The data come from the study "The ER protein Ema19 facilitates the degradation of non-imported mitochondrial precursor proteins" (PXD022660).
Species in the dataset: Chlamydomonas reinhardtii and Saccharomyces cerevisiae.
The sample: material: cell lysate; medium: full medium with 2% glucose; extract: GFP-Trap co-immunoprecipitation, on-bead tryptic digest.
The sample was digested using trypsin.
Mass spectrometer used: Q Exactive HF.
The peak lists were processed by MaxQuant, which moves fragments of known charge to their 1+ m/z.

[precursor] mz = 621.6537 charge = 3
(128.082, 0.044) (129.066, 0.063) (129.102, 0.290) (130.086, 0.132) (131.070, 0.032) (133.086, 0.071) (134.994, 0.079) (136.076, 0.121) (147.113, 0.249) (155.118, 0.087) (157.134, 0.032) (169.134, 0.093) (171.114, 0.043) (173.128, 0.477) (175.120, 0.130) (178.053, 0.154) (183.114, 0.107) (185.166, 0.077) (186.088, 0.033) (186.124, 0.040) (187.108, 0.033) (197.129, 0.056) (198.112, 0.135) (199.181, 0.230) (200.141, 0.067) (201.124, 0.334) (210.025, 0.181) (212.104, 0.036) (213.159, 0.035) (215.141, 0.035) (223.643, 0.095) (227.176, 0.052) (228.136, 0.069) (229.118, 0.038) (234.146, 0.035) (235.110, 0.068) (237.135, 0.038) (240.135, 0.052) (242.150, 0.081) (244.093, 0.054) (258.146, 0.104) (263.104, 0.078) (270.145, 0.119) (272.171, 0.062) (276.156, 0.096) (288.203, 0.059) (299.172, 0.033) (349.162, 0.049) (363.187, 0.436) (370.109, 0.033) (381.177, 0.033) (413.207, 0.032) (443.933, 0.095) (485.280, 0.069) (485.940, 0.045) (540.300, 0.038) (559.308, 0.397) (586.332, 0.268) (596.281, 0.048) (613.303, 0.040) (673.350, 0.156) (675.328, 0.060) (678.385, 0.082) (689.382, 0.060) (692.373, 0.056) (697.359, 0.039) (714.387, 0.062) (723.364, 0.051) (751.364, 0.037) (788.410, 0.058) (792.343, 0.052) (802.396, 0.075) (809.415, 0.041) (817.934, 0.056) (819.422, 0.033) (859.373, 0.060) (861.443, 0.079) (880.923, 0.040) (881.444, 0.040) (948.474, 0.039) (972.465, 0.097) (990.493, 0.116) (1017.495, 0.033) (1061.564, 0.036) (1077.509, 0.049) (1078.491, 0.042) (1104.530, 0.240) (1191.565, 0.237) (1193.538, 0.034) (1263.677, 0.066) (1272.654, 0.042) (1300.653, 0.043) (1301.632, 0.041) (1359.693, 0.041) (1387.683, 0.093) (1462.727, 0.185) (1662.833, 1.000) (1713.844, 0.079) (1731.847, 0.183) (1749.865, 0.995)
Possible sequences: {"LSSIIRDFEENPVSEK": "99%"}
Chemical formula: C81H131N21O29 | Share of listed intensity explained: 57% | Bond coverage: 12 of 15 | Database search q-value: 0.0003 | Protein: Carnitine O-acetyltransferase YAT2 (YAT2, P40017) | Protein positions: 64-79 | Precursor neutral mass: 1861.939 Da | Stretches of unproven order: D7-E9, P12-V13
Ion assignments: 129.102 -> y1-H2O; 130.086 -> y1-NH3; 147.113 -> y1; 169.134 -> internal PV-CO; 173.128 -> a2; 183.114 -> b2-H2O; 187.108 -> internal VS; 197.129 -> internal PV; 199.181 -> internal II-CO; 201.124 -> b2; 212.104 -> internal NP; 227.176 -> internal II; 235.110 -> internal DF-CO; 244.093 -> internal EN; 258.146 -> y2-H2O; 263.104 -> internal DF; 270.145 -> b3-H2O; 276.156 -> y2; 363.187 -> y3; 413.207 -> internal PVSE; 559.308 -> y5; 673.350 -> y6; 675.328 -> y11²⁺; 788.410 -> y13²⁺; 802.396 -> y7; 1061.564 -> b9; 1193.538 -> y10; 1462.727 -> y12; 1662.833 -> y14; 1731.847 -> y15-H2O; 1749.865 -> y15